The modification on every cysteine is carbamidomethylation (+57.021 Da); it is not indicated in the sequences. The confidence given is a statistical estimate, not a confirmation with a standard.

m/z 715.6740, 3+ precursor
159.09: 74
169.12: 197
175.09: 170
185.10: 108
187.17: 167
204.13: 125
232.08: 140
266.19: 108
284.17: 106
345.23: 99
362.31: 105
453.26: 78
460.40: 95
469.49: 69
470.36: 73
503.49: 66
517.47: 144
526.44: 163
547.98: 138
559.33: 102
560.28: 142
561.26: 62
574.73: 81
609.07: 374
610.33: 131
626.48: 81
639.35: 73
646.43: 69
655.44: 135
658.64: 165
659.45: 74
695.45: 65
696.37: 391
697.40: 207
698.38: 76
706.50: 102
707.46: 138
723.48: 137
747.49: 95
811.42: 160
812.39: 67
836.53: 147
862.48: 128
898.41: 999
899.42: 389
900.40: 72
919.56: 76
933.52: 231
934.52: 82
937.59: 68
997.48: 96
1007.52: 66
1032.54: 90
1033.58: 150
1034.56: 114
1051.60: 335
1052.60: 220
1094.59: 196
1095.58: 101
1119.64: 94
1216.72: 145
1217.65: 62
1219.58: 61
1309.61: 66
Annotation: y1 = 175.09, y3 = 453.26, y5 = 639.35, y6 = 696.37, y7 = 811.42, y8 = 898.41, y9 = 997.48, y10 = 1094.59, y10++ = 547.98, y12 = 1309.61, y12++ = 655.44, b2 = 232.08, b3 = 345.23, b6 = 610.33, b7 = 723.48, b7++ = 362.31, b8 = 836.53, b9 = 937.59, b9++ = 469.49, b10 = 1051.60, b10++ = 526.44, b11++ = 574.73, y12-H2O++ = 646.43, b10-H2O = 1033.58, b10-H2O++ = 517.47, a2 = 204.13, a7 = 695.45, y6 isotope = 697.40, y7 isotope = 812.39, y8 isotope = 899.42, b10-H2O isotope = 1034.56, b10 isotope = 1052.60, y10 isotope = 1095.58
Best match: CAIAGHLITNPVSDGGEYDR
Match confidence: very strong
Other possibilities: nothing close
Mass error: +2.1 ppm | Share of listed intensity explained: 62% | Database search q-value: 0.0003 | Organism: Trypanosoma brucei | Observed mass: 2144.000 Da

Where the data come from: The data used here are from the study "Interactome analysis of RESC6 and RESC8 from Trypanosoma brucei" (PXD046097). Sample species: Trypanosoma brucei. Sample conditions: strain: procyclic form 29-13; material: mitochondrial extract; extract: streptavidin pulldown of biotinylated proteins; genotype: RESC6-TurboID, RESC14 RNAi. For digestion, trypsin was used. Recorded with HCD fragmentation (instrument: Orbitrap Fusion Lumos). Fragment masses are of low resolution, good to about 0.5 m/z.